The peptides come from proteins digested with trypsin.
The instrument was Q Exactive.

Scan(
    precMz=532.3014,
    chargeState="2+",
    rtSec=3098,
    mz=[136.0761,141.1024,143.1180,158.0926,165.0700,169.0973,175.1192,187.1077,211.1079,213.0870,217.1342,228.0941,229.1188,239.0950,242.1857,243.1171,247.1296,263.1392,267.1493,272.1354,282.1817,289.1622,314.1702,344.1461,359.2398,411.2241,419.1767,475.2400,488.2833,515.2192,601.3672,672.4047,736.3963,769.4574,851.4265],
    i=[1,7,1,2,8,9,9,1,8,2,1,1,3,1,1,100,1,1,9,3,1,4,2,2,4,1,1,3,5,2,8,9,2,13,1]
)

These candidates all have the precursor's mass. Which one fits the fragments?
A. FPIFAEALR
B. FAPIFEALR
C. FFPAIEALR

Option C.

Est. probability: 99%
Marked peaks: {"y(7)": 769.4574, "y(1)": 175.1192, "a(2)": 267.1493, "y(6)": 672.4047, "y(5)": 601.3672, "y(4)": 488.2833, "y(3)": 359.2398, "y(1)-NH3": 158.0926, "internal AIE": 314.1702, "internal PAI": 282.1817, "internal PAIE": 411.2241}